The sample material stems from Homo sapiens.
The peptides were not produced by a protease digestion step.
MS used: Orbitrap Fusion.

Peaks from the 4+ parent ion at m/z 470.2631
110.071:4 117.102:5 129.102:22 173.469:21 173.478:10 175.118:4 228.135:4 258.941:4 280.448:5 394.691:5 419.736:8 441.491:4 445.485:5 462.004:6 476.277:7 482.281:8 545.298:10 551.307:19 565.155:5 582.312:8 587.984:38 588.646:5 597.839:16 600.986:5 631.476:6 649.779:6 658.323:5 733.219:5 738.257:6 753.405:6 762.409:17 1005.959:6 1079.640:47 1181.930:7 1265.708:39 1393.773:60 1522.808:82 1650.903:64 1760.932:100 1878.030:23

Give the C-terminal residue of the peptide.
R, arginine.

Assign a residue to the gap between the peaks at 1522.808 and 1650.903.
The two peaks differ by 128.095; this matches lysine (K), residue mass 128.095.

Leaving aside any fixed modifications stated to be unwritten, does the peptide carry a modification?
No.

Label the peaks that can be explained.
175.12 (y(1) +R) | 482.28 (y(4) +HGI) | 419.74 (y(7)^2 +ARE) | 476.28 (y(8)^2 +L) | 1079.64 (y(9) +K) | 597.84 (y(10)^2 +D) | 1265.71 (y(11) +A) | 1393.77 (y(12) +Q) | 1522.81 (y(13) +E) | 1650.90 (y(14) +K) | 228.14 (b(2) +VQ) | 1878.03 (prec) | 110.07 (imm(H))

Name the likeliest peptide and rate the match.
VQKEQADKLAREHGIR
Posterior probability: 99%

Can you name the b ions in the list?
b2.

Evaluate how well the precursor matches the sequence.
The error is +0.1 ppm relative to the theoretical m/z of 470.2631.

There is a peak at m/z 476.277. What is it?
The signal at m/z 476.277 corresponds to y(8)^2, namely the last 8 residues (LAREHGIR), charge 2+.

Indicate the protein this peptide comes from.
Ras-related protein Rab-13 (RAB13, P51153), residues 131 to 146.